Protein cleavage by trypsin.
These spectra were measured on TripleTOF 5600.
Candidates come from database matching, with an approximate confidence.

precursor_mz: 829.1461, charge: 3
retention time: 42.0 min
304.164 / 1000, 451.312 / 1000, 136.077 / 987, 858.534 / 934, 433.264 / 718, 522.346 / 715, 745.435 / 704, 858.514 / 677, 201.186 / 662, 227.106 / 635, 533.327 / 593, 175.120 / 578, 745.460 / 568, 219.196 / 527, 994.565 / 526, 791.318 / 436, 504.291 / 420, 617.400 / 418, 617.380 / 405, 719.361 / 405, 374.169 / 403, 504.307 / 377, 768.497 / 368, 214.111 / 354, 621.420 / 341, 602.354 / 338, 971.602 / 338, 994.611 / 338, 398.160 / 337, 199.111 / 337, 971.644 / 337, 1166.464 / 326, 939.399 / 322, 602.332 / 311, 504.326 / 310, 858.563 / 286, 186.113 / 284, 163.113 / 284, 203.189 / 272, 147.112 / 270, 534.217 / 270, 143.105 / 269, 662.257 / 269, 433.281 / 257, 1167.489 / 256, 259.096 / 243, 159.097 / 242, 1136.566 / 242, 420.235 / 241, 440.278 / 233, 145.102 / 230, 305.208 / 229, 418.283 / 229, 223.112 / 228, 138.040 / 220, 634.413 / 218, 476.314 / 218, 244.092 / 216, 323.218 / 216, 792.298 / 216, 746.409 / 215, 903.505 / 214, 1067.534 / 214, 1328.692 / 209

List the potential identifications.
(itraq8)-QALQLLQDNYPEFVAK(itraq8) 0.99

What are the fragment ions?
136.08: imm(Y); 374.17: internal PEF; 433.26: b1; 451.31: y1; 476.31: a2; 504.31: b2; 522.35: y2; 617.40: b3; 621.42: y3; 745.46: b4; 768.50: y4; 858.53: b5; 971.60: b6

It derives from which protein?
Patellin-3 (Ahy_B03g067309, A0A445A6E4), residues 442 to 457 (not unique: other genes encoding it, 4).

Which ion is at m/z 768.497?
The signal at m/z 768.497 corresponds to y4, namely the last 4 residues (FVAK), charge 1+.

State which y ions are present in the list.
y1, y2, y3 and y4.